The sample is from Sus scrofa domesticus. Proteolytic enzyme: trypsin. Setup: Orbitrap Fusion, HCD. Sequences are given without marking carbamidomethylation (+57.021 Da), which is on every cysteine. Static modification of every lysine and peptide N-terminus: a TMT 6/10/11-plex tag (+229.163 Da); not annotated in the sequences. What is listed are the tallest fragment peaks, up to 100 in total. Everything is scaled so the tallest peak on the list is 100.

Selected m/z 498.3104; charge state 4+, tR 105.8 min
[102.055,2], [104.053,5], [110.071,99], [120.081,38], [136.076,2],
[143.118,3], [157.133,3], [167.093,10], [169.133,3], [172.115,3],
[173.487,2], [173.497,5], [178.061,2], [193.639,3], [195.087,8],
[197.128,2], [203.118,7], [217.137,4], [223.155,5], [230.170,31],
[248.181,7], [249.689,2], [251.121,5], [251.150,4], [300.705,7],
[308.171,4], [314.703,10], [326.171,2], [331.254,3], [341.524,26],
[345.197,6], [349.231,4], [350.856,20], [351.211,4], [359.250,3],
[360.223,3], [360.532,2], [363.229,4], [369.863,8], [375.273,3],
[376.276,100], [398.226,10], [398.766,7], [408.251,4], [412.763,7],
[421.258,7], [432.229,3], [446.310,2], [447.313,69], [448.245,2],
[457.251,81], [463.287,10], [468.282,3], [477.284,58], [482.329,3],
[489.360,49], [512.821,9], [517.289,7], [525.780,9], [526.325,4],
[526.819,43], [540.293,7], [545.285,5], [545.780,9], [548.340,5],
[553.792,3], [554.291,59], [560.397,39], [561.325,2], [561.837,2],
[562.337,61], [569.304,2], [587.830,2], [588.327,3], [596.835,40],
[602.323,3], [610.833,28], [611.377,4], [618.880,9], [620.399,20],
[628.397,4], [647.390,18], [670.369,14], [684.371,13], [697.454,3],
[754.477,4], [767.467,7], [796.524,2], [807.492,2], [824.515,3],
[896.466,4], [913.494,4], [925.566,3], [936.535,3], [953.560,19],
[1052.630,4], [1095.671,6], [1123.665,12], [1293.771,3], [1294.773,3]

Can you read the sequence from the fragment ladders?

Precursor m/z 498.3104 at 4+ works out to 1989.212 Da neutral mass.

y series, C-terminal residue first, counted from water plus a proton (19.018):
y1 376.276: +357.258 = K(+229.16)
y2 447.313: +71.037 = A
y3 560.397: +113.084 = L/I
y4 697.454: +137.057 = H
y5 754.477: +57.023 = G
Delta mass, final y ion to intact peptide (MH+): 1235.74 = a gap, left open

b ions, from the N-terminus, starting at a proton (1.007):
b 628.397: +627.390 = a gap, left open
b 824.515: +196.118 = a gap that may be P + V (this step gives no order)
b 953.560: +129.045 = E
b 1052.630: +99.070 = V
b 1123.665: +71.035 = A
b 1293.771: +170.106 = a gap that may be A + V, or G + L/I (this step gives no order)

From b 1123.665, y 754.477 and the neutral mass: 113.09 = L/I

Reading, N- to C-terminus: [627.390][196.118]EVALGHLAK (unresolved stretches are given as masses). I and L are not distinguished.

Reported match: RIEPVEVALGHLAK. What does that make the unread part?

[+229.1629]-RIE accounts for the 627.390 gap (calc. 627.391).
PV accounts for the 196.118 gap (calc. 196.121).
Peptide mass: 1989.214 Da (calculated).

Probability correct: 99%
Peak labels:
immonium E	102.055
immonium H	110.071
int(GH-CO)	167.093
int(PV-CO)	169.133
b1(2+)	193.639
int(GH)	195.087
int(PV)	197.128
int(HL-CO)	223.155
tag ion	230.170
int(HL)	251.150
int(LGH)	308.171
b3(2+)	314.703
int(EPV)	326.171
y4(2+)	349.231
y1-NH3	359.250
b4(2+)	363.229
y1	376.276
b5(2+)	412.763
int(LGHL)	421.258
y2	447.313
b6-H2O(2+)	468.282
b6(2+)	477.284
b2-NH3	482.329
b7(2+)	526.819
y3	560.397
b8(2+)	562.337
b3-NH3	611.377
b9(2+)	618.880
b3	628.397
b10(2+)	647.390
y4	697.454
y5	754.477
a5	796.524
b5-NH3	807.492
b5	824.515
a6	925.566
b6-NH3	936.535
b6	953.560
b7	1052.630
a8	1095.671
b8	1123.665
b10	1293.771
b10 M+1	1294.773